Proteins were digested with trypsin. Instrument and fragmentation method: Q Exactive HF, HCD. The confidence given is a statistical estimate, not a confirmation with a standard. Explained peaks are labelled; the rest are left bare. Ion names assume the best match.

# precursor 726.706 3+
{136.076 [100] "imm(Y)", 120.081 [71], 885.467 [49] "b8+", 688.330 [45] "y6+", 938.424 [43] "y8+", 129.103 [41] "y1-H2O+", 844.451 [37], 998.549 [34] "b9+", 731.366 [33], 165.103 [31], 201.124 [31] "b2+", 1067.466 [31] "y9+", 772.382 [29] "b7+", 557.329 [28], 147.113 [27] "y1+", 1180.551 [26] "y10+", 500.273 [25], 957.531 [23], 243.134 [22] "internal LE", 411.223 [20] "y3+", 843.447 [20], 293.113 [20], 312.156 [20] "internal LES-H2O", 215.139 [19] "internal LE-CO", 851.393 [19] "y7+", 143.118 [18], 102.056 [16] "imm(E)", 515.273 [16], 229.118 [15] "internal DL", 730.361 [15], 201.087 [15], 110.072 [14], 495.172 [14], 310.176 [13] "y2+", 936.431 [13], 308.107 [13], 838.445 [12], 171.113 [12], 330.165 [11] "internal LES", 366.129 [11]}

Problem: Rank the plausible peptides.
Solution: VTDKVNDLILESYGGYTYK [near certain, 99%]

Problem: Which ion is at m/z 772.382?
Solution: Ion b7+ is the peak at m/z 772.382: the first 7 residues (VTDKVND), charge 1+.

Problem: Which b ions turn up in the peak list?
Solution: b2, b7, b8 and b9.